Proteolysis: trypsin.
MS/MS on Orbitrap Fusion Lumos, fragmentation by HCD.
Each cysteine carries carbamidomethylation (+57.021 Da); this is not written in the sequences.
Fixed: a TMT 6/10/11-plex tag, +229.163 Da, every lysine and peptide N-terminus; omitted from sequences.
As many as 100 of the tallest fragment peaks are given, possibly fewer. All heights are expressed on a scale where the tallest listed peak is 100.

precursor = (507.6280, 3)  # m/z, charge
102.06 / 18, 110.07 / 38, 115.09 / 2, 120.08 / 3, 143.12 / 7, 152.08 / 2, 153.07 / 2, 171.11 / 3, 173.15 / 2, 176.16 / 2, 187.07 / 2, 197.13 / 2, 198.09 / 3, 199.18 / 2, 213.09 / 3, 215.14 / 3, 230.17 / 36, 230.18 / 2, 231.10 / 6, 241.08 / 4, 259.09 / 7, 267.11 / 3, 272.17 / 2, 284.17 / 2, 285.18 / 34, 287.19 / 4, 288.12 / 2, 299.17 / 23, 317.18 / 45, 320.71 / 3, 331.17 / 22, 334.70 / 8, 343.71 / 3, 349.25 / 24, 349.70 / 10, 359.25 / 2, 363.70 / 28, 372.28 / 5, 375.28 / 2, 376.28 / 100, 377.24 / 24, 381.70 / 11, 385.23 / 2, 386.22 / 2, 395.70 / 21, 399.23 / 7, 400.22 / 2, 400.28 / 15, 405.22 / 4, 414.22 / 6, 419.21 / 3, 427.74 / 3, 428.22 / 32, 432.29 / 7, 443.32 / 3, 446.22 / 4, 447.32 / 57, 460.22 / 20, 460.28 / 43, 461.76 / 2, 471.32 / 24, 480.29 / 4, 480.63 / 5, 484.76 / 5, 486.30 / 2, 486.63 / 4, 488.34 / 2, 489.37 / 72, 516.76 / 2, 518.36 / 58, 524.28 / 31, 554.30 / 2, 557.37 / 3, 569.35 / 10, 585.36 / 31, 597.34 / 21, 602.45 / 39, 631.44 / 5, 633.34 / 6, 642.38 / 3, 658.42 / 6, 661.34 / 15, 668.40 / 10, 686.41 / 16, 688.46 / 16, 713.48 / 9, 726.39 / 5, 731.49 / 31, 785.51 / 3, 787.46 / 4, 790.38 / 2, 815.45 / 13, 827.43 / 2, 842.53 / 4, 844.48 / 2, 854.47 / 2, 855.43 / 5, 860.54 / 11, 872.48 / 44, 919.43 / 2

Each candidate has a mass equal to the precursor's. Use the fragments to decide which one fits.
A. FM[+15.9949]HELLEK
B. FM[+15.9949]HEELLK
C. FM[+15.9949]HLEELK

Option B. For the b and y ions, the match counts are 9 for A, 14 for B and 8 for C.

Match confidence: 99%
Peaks accounted for: 376.28: y1+, 489.37: y2+, 602.45: y3+, 731.49: y4+, 860.54: y5+, 377.24: b1+, 524.28: b2+, 661.34: b3+, 331.17: b3++, 790.38: b4+, 395.70: b4++, 919.43: b5+, 460.22: b5++, 516.76: b6++, 359.25: y1-NH3+, 713.48: y4-H2O+, 842.53: y5-H2O+, 460.28: b2-CH4SO+, 597.34: b3-CH4SO+, 726.39: b4-CH4SO+, 855.43: b5-CH4SO+, 349.25: a1+, 633.34: a3+, 486.30: p-CH4SO+++, 102.06: imm E, 110.07: imm H, 120.08: imm F, 230.17: whole tag